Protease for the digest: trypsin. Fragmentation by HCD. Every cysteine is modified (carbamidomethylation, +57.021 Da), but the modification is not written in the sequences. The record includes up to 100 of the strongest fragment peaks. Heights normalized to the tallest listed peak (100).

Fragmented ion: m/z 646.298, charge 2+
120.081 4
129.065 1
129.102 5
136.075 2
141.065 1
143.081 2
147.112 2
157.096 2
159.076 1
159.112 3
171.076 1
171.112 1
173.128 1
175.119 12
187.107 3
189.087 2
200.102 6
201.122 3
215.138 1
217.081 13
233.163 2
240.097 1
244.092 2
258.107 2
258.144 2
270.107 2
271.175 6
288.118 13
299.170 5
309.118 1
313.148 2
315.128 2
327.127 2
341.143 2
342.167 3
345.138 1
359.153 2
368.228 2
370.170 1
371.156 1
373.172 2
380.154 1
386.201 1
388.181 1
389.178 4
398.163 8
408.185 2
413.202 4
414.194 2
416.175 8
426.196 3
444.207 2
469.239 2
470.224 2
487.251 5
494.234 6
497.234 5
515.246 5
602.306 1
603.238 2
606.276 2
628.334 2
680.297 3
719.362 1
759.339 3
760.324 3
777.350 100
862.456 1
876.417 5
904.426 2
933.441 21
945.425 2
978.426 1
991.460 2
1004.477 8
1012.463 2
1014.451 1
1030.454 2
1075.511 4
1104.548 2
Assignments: 175.119 (y1), 494.234 (y4), 680.297 (y6), 777.350 (y7), 389.178 (y7++), 876.417 (y8), 933.441 (y9), 1004.477 (y10), 1075.511 (y11), 217.081 (b2), 288.118 (b3), 359.153 (b4), 416.175 (b5), 515.246 (b6), 759.339 (y7-H2O), 760.324 (y7-NH3), 270.107 (b3-H2O), 341.143 (b4-H2O), 398.163 (b5-H2O), 497.234 (b6-H2O), 189.087 (a2), 388.181 (a5), 487.251 (a6), 129.065 (int(AG)), 129.102 (int(GV-CO)), 143.081 (int(AA)), 157.096 (int(GV)), 200.102 (int(AAG)), 244.092 (int(GEG)), 258.107 (int(DAA)), 299.170 (int(AAGV)), 315.128 (int(DAAG)), 603.238 (int(PGEGFD)), 120.081 (immonium F)
Proposed peptide: TDAAGVPGEGFDR
Match confidence: 99%
Modified residues: none
Elemental formula: C54H82N16O21
Bonds covered: 8 of 12
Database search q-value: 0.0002
Observed mass: 1290.581 Da
Order not shown by the fragments: T1-D2, G8-E9, G10-D12